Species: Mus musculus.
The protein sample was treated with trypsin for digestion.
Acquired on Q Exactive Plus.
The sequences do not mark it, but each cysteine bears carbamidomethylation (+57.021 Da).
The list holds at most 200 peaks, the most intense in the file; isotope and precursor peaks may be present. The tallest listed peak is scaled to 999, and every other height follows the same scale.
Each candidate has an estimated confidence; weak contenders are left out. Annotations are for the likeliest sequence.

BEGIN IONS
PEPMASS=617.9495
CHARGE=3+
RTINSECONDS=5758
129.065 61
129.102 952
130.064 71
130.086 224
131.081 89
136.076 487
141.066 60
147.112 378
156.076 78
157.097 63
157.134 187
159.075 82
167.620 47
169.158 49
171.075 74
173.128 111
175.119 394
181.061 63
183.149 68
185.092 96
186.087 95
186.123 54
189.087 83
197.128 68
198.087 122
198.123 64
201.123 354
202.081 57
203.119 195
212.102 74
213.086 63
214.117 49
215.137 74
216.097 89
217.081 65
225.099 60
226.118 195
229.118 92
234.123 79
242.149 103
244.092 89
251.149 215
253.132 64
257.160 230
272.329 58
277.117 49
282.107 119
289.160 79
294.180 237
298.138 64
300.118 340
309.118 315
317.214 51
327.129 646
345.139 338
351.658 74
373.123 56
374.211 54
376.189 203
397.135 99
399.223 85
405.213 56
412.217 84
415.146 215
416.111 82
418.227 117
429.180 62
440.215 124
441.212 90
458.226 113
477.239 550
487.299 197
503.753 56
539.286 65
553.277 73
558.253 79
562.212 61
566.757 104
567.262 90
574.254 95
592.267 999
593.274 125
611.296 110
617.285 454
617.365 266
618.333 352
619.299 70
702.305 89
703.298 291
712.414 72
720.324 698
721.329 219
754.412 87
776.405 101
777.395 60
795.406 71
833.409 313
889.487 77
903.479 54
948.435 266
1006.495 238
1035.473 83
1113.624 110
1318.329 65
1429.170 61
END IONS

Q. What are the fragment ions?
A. 175.119 y1 +R | 289.160 y2 +N | 376.189 y3 +S | 477.239 y4 +T | 592.267 y5 +D | 833.409 y7 +LQ | 948.435 y8 +D | 1035.473 y9 +S | 566.757 y10²⁺ +P | 217.081 b2 +ES | 345.139 b3 +Q | 458.226 b4 +L | 720.324 b6 +FD | 574.254 y5-H2O | 351.658 y6-H2O²⁺ | 558.253 y10-NH3²⁺ | 327.129 b3-H2O | 440.215 b4-H2O | 702.305 b6-H2O | 703.298 b6-NH3 | 189.087 a2 | 282.107 internal DPS-H2O | 300.118 internal DPS | 415.146 internal DPSD | 567.262 y10²⁺ M+1 | 593.274 y5 M+1 | 721.329 b6 M+1

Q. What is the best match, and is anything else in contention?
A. ESQLFDPSDLQDTSNR, probability 99%